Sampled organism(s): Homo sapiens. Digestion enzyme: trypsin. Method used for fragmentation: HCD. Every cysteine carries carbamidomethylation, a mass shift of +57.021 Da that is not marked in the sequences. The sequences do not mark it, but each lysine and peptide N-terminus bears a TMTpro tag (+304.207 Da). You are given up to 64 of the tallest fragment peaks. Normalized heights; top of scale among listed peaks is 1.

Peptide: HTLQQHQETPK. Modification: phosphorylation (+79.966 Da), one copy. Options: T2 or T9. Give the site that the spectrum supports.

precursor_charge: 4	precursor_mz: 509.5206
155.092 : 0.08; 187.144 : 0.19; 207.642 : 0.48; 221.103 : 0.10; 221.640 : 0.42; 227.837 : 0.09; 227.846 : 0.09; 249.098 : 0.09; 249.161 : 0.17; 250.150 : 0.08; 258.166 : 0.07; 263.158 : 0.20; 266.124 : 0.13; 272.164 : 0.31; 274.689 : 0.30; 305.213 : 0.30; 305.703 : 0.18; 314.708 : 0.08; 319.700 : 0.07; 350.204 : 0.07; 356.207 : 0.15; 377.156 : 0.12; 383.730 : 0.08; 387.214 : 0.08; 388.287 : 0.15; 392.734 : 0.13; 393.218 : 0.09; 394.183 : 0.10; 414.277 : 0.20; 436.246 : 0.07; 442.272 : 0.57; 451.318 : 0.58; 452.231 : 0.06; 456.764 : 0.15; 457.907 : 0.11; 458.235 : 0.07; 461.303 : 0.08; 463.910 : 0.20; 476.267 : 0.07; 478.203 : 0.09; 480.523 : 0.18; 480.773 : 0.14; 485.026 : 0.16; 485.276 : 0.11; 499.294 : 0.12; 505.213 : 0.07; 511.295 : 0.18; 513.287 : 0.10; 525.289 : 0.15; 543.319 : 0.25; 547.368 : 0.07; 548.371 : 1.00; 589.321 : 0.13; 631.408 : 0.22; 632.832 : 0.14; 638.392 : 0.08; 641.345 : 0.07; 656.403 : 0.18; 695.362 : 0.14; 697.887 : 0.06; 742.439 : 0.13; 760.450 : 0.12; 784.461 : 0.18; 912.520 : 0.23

Take b2^2 at 272.164, b2 at 543.319 and b5 at 912.520: this evidence fits T9 and not T2. The residue carrying it is T9: HTLQQHQET[+79.9663]PK.

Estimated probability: 99%
Assignments: 221.64 b1^2, 263.16 b2-H2O^2, 266.12 int. QH, 272.16 b2^2, 274.69 y2^2, 305.21 whole tag, 319.70 b3-H2O^2, 383.73 b4-H2O^2, 392.73 b4^2, 393.22 b7^3, 394.18 int. QQH, 414.28 a1, 442.27 b1, 451.32 y1, 456.76 b5^2, 485.03 precursor-H3PO4^4, 485.28 precursor-H3PO4^4 M+1, 513.29 y6-H3PO4^2, 525.29 b6^2, 543.32 b2, 548.37 y2, 589.32 b7^2, 631.41 y3-H3PO4, 638.39 b3-H2O, 641.35 y8-H3PO4^2, 656.40 b3, 695.36 b9-H3PO4^2, 697.89 y9-H3PO4^2, 760.45 y4-H3PO4, 784.46 b4, 912.52 b5